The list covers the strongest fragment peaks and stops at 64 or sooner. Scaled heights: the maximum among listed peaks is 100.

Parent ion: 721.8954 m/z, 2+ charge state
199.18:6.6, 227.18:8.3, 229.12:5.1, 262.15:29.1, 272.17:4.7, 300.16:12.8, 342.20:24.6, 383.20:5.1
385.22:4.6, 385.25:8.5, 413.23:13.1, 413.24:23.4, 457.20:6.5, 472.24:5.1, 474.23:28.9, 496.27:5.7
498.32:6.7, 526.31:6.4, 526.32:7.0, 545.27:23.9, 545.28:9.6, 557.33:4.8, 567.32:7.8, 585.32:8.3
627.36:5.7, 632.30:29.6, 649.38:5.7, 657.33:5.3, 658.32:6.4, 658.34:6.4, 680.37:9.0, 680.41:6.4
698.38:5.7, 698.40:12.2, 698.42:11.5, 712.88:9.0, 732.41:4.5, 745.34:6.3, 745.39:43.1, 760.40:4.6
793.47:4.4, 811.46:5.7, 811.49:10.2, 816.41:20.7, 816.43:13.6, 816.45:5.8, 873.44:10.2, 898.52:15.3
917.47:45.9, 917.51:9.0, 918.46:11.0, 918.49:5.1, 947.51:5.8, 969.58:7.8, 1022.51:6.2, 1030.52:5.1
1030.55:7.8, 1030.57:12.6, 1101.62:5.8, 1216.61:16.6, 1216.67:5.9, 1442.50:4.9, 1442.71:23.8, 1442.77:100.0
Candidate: LLDAITALSAPDSR
ID confidence: firm
PTMs: none | Matched intensity: 52% | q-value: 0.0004 | Measured neutral mass: 1441.776 Da | Order taken from the database: P11-D12, S13-R14
Assigned peaks:
y2: 262.15
y4: 474.23
y5: 545.27
y6: 632.30
y7: 745.39
y8: 816.43
y9: 917.47
y10: 1030.55
y12: 1216.61
b2: 227.18
b3: 342.20
b4: 413.24
b5: 526.32
b6: 627.36
b7: 698.40
b8: 811.49
b9: 898.52
b10: 969.58
y4-NH3: 457.20
b7-H2O: 680.41
b8-H2O: 793.47
a2: 199.18
a4: 385.25
p-H2O^2+: 712.88
LD internal: 229.12
LDA internal: 300.16

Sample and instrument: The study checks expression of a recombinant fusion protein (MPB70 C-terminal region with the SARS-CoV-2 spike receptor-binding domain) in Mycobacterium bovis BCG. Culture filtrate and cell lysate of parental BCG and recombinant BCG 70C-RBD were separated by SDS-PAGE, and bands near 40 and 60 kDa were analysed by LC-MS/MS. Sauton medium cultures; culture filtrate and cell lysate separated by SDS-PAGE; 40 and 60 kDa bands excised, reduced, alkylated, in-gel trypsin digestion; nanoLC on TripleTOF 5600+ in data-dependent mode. Sample conditions: organism: Mycobacterium bovis BCG; medium: Sauton medium; extract: SDS-PAGE gel band, in-gel trypsin digest. Proteins were proteolysed with trypsin. Spectra were acquired on TripleTOF 5600.